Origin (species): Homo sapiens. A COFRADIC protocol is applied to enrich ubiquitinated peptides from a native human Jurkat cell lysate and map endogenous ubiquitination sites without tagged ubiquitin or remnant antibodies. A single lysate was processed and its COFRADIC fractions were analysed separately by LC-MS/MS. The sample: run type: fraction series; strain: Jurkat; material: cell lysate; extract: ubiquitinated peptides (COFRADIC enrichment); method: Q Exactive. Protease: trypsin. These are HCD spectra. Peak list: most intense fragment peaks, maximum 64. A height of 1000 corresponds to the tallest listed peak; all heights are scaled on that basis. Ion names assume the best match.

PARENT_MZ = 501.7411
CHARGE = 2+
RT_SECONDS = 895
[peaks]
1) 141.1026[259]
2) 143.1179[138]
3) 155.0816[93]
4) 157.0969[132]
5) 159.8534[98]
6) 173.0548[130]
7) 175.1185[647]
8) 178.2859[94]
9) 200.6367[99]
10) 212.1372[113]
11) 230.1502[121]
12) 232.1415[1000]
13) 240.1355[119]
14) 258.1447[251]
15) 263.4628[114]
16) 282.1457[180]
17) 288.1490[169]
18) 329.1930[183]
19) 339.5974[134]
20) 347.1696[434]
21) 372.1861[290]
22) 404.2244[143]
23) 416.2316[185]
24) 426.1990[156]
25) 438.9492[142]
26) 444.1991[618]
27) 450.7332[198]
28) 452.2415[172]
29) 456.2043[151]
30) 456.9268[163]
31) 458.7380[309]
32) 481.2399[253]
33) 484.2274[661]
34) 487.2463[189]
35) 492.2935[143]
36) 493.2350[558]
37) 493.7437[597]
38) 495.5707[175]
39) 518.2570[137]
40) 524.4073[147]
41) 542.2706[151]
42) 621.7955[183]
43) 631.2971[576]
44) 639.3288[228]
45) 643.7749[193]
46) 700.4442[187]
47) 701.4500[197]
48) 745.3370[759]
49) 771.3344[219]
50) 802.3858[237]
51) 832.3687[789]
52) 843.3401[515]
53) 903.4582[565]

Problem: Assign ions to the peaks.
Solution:
175.1185 → y1
232.1415 → y2
347.1696 → y3
484.2274 → y4
631.2971 → y5
745.3370 → y6
832.3687 → y7
258.1447 → b2
372.1861 → b3
771.3344 → b6
240.1355 → b2-H2O
143.1179 → a1
230.1502 → a2
493.2350 → precursor-NH3^2
173.0548 → int(DG)

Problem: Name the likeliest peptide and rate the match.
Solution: (ac)-KSNFHDGR
Confidence: confident, 99%
Lower-ranked matches: nothing close

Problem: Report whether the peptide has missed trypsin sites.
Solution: 1, located after K1.